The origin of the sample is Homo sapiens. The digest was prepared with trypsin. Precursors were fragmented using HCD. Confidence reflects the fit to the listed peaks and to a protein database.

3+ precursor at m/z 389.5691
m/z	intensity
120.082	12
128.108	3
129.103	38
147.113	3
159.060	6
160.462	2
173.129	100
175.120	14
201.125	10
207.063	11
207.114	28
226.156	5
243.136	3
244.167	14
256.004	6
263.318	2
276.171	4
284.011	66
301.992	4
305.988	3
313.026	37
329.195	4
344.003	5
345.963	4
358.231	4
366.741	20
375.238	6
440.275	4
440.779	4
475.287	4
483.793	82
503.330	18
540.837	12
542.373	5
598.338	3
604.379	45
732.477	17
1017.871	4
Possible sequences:
1. SLSFKTKSLR [high]
Modified residues: none
Formula: C52H91N15O15
Calculated monoisotopic mass: 1165.6819 Da
Bond coverage: 7 of 9
Species: Homo sapiens
Neutral mass: 1165.685 Da
Ions assigned:
120.082	12	imm(F)
128.108	3	?
129.103	38	?
147.113	3	?
159.060	6	?
160.462	2	?
173.129	100	a2
175.120	14	y1
201.125	10	b2
207.063	11	?
207.114	28	?
226.156	5	?
243.136	3	?
244.167	14	?
256.004	6	?
263.318	2	?
276.171	4	int. FK
284.011	66	?
301.992	4	?
305.988	3	?
313.026	37	?
329.195	4	?
344.003	5	?
345.963	4	?
358.231	4	y6-17(2+)
366.741	20	y6(2+)
375.238	6	y3
440.275	4	y7(2+)
440.779	4	y7(2+) 13C
475.287	4	y8-17(2+)
483.793	82	y8(2+)
503.330	18	y4
540.837	12	?
542.373	5	?
598.338	3	?
604.379	45	y5
732.477	17	y6
1017.871	4	?